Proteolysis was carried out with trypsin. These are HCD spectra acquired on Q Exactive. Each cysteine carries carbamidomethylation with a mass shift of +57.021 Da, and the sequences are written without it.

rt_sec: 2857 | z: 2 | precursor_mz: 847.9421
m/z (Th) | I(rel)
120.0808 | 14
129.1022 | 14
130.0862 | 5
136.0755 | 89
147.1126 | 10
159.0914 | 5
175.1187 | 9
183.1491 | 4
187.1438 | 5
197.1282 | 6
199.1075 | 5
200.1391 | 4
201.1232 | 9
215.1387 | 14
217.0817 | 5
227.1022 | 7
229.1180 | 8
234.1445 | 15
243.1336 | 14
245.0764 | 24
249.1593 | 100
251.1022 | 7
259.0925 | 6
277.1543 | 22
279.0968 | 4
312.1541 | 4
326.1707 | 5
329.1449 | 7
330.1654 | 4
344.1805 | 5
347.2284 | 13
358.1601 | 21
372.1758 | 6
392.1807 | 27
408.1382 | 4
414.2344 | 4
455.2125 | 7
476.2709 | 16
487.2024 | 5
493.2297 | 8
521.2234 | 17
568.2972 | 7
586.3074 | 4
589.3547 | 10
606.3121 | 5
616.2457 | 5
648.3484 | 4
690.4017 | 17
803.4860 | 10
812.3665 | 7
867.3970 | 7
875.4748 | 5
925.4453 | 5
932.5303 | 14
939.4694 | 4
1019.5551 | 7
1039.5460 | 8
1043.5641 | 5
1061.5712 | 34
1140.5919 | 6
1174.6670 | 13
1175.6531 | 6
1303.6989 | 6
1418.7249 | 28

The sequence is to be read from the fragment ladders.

Given a precursor m/z of 847.9421 and a charge of 2+, the neutral mass equals 1693.870 Da.

Take water plus a proton (19.018) as the start and read the y series from the C-terminus:
y1 147.1126: +128.0948 = K
y2 234.1445: +87.0319 = S
y3 347.2284: +113.0839 = L/I
y4 476.2709: +129.0425 = E
y5 589.3547: +113.0838 = L/I
y6 690.4017: +101.0470 = T
y7 803.4860: +113.0843 = L/I
y8 932.5303: +129.0443 = E
y9 1061.5712: +129.0409 = E
y11 1303.6989: +242.1277 = a gap (could be E + L/I, or K + N, in either order)
y12 1418.7249: +115.0260 = D
Subtract the last y ion from the whole peptide (MH+): 276.15 = a gap (could be L/I + Y, in either order)

The b series goes from the N-terminus, and its starting value is a proton (1.007):
b2 277.1543: +276.1470 = a gap (could be L/I + Y, in either order)
b3 392.1807: +115.0264 = D
b4 521.2234: +129.0427 = E

Across the two ladders, b 521.2234 to the complement of y 1061.5712: 113.09 = L/I

Reading, N- to C-terminus: <gap 276.1470>DELEELTLELSK (unresolved stretches are given as masses). L = Leu or Ile.

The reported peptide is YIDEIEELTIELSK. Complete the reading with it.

276.1470 Da is YI, whose residues add up to 276.147.
Its calculated mass is 1693.866 Da, and the precursor gives 1693.870.

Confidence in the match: near certain
Peak labels:
147.1126 → y1 +K
234.1445 → y2 +S
347.2284 → y3 +L
476.2709 → y4 +E
589.3547 → y5 +I
690.4017 → y6 +T
803.4860 → y7 +L
932.5303 → y8 +E
1061.5712 → y9 +E
1303.6989 → y11 +EI
1418.7249 → y12 +D
277.1543 → b2 +YI
392.1807 → b3 +D
521.2234 → b4 +E
129.1022 → y1-H2O
130.0862 → y1-NH3
1043.5641 → y9-H2O
249.1593 → a2
493.2297 → a4
187.1438 → LT-CO internal
197.1282 → LT-H2O internal
201.1232 → LS internal
215.1387 → LT internal
217.0817 → DE-CO internal
229.1180 → ID internal
243.1336 → EI internal
245.0764 → DE internal
259.0925 → EE internal
312.1541 → ELS-H2O internal
326.1707 → ELT-H2O internal
330.1654 → ELS internal
344.1805 → ELT internal
358.1601 → IDE internal
372.1758 → EIE internal
487.2024 → DEIE internal
136.0755 → imm Y